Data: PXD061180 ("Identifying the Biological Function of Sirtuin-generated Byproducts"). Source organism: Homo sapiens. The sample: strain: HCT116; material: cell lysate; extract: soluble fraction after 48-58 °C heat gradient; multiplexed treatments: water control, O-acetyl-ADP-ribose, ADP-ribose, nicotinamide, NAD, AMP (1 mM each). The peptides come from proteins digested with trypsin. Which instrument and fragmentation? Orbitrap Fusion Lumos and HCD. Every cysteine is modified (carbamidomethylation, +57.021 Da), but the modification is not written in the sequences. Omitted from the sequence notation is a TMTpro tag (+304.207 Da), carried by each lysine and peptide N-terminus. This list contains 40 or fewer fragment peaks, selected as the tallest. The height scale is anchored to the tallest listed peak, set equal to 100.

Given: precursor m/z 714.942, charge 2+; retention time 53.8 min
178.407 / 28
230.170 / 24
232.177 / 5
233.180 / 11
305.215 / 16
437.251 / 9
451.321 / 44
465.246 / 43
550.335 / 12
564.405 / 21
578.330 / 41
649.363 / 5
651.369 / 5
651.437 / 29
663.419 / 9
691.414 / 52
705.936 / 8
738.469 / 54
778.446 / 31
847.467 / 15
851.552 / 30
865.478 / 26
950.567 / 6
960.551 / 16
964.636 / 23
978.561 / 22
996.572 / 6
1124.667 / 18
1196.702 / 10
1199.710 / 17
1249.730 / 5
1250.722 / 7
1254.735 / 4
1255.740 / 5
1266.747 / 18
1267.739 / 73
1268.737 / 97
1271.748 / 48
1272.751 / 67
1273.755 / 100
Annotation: 305.215 [cleaved tag]; 437.251 [a(1)]; 451.321 [y(1)]; 465.246 [b(1)]; 550.335 [a(2)]; 564.405 [y(2)]; 578.330 [b(2)]; 651.437 [y(3)]; 663.419 [a(3)]; 691.414 [b(3)]; 705.936 [precursor-H2O(2+)]; 738.469 [y(4)]; 778.446 [b(4)]; 847.467 [b(5)-H2O]; 851.552 [y(5)]; 865.478 [b(5)]; 950.567 [a(6)]; 960.551 [b(6)-H2O]; 964.636 [y(6)]; 978.561 [b(6)]
Sequence: CLLSSLK, 99%
PTMs: only the fixed ones
Elemental formula: C51[13C]14H115N11[15N]4O17S
Share of listed intensity explained: 48%
Cleavages seen: 6 of 6
Termini: one end was not made by the enzyme
Order taken from the database: none